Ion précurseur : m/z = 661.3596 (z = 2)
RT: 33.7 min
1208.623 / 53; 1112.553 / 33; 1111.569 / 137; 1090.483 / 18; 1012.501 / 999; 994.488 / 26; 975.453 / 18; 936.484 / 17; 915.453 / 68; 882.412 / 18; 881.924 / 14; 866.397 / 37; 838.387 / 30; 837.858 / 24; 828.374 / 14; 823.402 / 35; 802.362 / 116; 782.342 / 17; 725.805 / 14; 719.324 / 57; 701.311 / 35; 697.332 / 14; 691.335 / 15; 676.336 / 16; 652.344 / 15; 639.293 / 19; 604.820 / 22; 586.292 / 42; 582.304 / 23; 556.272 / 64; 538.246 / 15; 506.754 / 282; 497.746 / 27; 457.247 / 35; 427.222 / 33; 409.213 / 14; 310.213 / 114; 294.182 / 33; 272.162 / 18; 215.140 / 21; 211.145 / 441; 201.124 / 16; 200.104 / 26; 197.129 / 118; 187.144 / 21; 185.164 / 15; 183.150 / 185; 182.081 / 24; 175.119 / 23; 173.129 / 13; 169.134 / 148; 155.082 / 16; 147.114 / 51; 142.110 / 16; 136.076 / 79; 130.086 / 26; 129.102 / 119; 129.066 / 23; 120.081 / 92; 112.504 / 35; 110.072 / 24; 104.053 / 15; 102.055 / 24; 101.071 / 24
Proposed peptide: LPVPLTDEYFK (prob. 99%)
Modified residues: none
Elemental formula: C64H96N12O18
Theoretical neutral mass: 1320.6966 Da
Bonds covered: 10 of 10
From protein: DNA-binding protein MMP0157 (MMP0157, Q6M0W1)
Precursor neutral mass: 1320.705 Da
Fragment annotation:
- 1012.501: y8+
- 211.145: b2+
- 506.754: y8++
- 183.150: a2+
- 169.134: internal PV-CO
- 1111.569: y9+
- 129.102: y1-H2O+
- 197.129: internal PV
- 802.362: y6+
- 310.213: b3+
- 120.081: imm(F)
- 136.076: imm(Y)
- 915.453: y7+
- 719.324: internal PLTDEY
- 1208.623: y10+
- 147.114: y1+
- 586.292: y4+
- 701.311: y5+
- 457.247: y3+
- 294.182: y2+
- 427.222: internal PLTD
- 497.746: y8-H2O++
- 994.488: y8-H2O+
- 130.086: y1-NH3+
- 102.055: imm(E)
- 604.820: y10++
- 187.144: internal LT-CO
- 215.140: internal LT

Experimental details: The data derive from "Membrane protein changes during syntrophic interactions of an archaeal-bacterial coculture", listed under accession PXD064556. Organisms in this study: Nitratidesulfovibrio vulgaris str. Hildenborough and Methanococcus maripaludis S2. Recorded for this sample: treatment: monoculture; material: whole cells; medium: CCMA medium, anaerobic, 37 °C; time: stationary phase. The enzyme used for digestion was trypsin. How were the spectra acquired? On Orbitrap Exploris 480, using HCD.